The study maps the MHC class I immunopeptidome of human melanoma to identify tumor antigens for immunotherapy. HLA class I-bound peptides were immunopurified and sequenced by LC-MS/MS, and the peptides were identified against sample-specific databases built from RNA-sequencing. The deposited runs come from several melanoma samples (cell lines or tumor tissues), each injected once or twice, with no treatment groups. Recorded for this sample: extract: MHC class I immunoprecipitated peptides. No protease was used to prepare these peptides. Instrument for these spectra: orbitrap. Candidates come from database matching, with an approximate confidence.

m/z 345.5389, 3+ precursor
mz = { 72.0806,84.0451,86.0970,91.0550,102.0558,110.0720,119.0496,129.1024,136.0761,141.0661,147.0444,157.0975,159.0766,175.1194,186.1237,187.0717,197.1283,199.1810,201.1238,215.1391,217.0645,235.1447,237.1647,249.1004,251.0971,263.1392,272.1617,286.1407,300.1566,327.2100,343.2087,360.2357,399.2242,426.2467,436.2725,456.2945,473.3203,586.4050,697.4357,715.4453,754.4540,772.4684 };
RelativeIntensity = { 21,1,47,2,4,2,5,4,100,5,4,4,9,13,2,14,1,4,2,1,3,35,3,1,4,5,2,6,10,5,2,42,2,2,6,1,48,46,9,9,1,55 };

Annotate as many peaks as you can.
175.1194 is y1; 360.2357 is y3; 473.3203 is y4; 237.1647 is y4^2; 586.4050 is y5; 715.4453 is y6; 772.4684 is y7; 436.2725 is y8^2; 263.1392 is b2; 343.2087 is y3-17; 456.2945 is y4-17; 697.4357 is y6-18; 754.4540 is y7-18; 235.1447 is a2; 129.1024 is int. VG-28; 157.0975 is int. VG; 159.0766 is int. GE-28; 186.1237 is int. GK; 187.0717 is int. GE; 286.1407 is int. VGE; 300.1566 is int. GEI; 399.2242 is int. VGEI; 72.0806 is imm(V); 84.0451 is imm(E-18); 86.0970 is imm(L/I); 102.0558 is imm(E); 136.0761 is imm(Y)

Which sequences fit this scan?
YVGEIIGKR (confidence 99%)

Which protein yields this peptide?
ATP synthase F(0) complex subunit g, mitochondrial (ATP5MG, O75964), residues 88 to 96.

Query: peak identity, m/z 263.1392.
m/z 263.1392 is labelled b2, which refers to the first 2 residues (YV), charge 1+.

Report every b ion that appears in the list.
b2.

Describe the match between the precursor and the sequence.
The theoretical value, m/z 345.5380, yields a relative error of +2.7 ppm.